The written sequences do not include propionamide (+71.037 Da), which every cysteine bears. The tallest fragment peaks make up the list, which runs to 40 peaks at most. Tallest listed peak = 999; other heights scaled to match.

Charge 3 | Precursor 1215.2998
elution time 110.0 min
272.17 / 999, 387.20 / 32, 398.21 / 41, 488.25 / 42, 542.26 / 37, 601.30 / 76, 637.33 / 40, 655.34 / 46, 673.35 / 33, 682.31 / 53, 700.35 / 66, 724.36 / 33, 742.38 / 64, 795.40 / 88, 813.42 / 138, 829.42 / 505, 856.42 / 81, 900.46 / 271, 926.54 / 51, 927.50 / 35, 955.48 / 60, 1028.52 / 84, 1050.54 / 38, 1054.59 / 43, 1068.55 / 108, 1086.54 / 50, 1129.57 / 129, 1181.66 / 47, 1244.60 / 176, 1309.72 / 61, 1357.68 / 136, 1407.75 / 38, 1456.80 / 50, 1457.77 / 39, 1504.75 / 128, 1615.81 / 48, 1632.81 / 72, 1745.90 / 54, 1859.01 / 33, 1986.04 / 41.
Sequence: GSIASGSLSAPSAPIFQDVLLQFLDTQAPMLTDPR [fairly high, 90%]
Chemical formula: C162H259N41O52S
Mass error: +4.7 ppm
Explained intensity: 75%
Backbone bonds with an ion: 14 of 34
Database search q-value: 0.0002
Protein's organism: Homo sapiens
Precursor neutral mass: 3642.878 Da
Ion assignments:
272.17 / 999 = y2, 387.20 / 32 = y3, 398.21 / 41 = b5-H2O, 488.25 / 42 = y4, 542.26 / 37 = b7-H2O, 601.30 / 76 = int. PIFQD, 637.33 / 40 = ?, 655.34 / 46 = b8-H2O, 673.35 / 33 = b8, 682.31 / 53 = ?, 700.35 / 66 = ?, 724.36 / 33 = ?, 742.38 / 64 = b9-H2O, 795.40 / 88 = ?, 813.42 / 138 = b10-H2O, 829.42 / 505 = y7, 856.42 / 81 = ?, 900.46 / 271 = y8, 926.54 / 51 = ?, 927.50 / 35 = ?, 955.48 / 60 = ?, 1028.52 / 84 = y9, 1050.54 / 38 = ?, 1054.59 / 43 = ?, 1068.55 / 108 = ?, 1086.54 / 50 = b13, 1129.57 / 129 = y10, 1181.66 / 47 = ?, 1244.60 / 176 = y11, 1309.72 / 61 = ?, 1357.68 / 136 = y12, 1407.75 / 38 = ?, 1456.80 / 50 = ?, 1457.77 / 39 = ?, 1504.75 / 128 = y13, 1615.81 / 48 = ?, 1632.81 / 72 = y14, 1745.90 / 54 = y15, 1859.01 / 33 = ?, 1986.04 / 41 = ?.

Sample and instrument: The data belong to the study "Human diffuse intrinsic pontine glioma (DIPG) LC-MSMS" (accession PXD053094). The specimen is from Homo sapiens. Whole-cell lysates of DIPG cells immunoprecipitated with anti-Flag affinity gel, eluates run on SDS-PAGE, Coomassie-stained bands excised, in-gel digested and analysed by LC-MS/MS on a Q Exactive HF; database search against human UniProt at 1% FDR. The digesting enzyme was trypsin. Instrument = Q Exactive HF; fragmentation = HCD.